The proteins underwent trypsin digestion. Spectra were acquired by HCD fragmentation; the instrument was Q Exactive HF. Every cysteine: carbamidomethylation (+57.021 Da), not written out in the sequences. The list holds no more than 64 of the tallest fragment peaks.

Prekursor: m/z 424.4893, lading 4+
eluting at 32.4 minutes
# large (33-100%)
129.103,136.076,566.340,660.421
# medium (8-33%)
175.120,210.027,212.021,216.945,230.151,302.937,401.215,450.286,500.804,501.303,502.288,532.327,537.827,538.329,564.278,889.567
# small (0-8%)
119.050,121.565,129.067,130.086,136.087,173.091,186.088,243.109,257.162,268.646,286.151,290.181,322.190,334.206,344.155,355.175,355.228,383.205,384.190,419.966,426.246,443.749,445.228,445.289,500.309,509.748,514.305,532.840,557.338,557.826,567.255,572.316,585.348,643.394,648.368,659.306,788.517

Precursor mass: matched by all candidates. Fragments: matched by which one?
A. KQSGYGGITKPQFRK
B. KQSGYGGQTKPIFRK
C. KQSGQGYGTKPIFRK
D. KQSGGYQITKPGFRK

B = KQSGYGGQTKPIFRK. Number of matched b and y ions: 6 for A, 10 for B, 7 for C and 4 for D.

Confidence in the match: very high, 99%
Fragment annotation: 136.076 Y immonium, 660.421 y5, 129.103 y1-H2O, 566.340 y10^2, 401.215 b4, 501.303 y8-NH3^2 13C, 230.151 TK internal, 500.804 y8-NH3^2, 538.329 y9^2 13C, 537.827 y9^2, 450.286 y3, 889.567 y7, 564.278 b5, 384.190 b4-NH3, 557.826 y10-NH3^2, 500.309 y8-H2O^2, 509.748 b10-NH3^2, 344.155 GGQT internal, 788.517 y6, 130.086 y1-NH3, 383.205 b4-H2O, 643.394 y5-NH3, 243.109 GGQ internal, 257.162 b2, 445.289 y7^2, 557.338 y10-H2O^2, 186.088 GQ internal